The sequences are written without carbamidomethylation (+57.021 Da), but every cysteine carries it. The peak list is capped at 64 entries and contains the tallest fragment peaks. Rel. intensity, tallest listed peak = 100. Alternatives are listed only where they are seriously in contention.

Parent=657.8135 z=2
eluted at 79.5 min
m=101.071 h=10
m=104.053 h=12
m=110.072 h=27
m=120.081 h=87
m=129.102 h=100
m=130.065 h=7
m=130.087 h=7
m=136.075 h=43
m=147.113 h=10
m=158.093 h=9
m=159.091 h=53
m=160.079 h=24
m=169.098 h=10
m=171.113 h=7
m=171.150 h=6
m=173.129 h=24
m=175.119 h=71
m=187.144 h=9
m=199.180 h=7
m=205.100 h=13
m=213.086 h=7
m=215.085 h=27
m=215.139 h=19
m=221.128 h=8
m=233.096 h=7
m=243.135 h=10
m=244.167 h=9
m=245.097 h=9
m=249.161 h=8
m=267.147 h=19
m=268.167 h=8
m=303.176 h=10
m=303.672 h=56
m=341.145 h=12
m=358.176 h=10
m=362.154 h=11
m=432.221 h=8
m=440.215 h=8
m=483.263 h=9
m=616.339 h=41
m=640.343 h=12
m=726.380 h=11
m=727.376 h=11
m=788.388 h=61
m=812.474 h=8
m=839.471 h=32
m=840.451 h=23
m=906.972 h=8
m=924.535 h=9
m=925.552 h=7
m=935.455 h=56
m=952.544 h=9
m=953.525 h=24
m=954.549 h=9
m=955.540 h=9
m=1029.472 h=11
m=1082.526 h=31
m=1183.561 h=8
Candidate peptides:
#1 MTFFGDALEQR, 0.99
Elemental formula: C58H87N15O18S
Precursor mass error: +3.8 ppm
Backbone bonds with an ion: 8 of 10
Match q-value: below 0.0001
From protein: 2-hydroxyacyl-CoA dehydratase (IGS65_005695, A0AAX1K055)
Residues: 107-117
Organism: Streptococcus mutans
Observed mass: 1313.612 Da
Fragment ions: {"101.071": "imm Q", "104.053": "imm M", "120.081": "imm F", "158.093": "y(1)-NH3", "175.119": "y(1)", "205.100": "a(2)", "215.085": "b(2)-H2O", "233.096": "b(2)", "303.176": "y(2)", "362.154": "b(3)-H2O", "432.221": "y(3)", "616.339": "y(5)", "788.388": "y(7)", "935.455": "y(8)", "1082.526": "y(9)", "1183.561": "y(10)"}

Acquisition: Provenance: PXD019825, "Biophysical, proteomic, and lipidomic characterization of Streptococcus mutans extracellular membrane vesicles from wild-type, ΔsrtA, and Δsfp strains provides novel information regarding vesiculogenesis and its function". In terms of species, the sample is from Streptococcus mutans serotype C. Protease: trypsin. The peptides were measured on Q Exactive HF.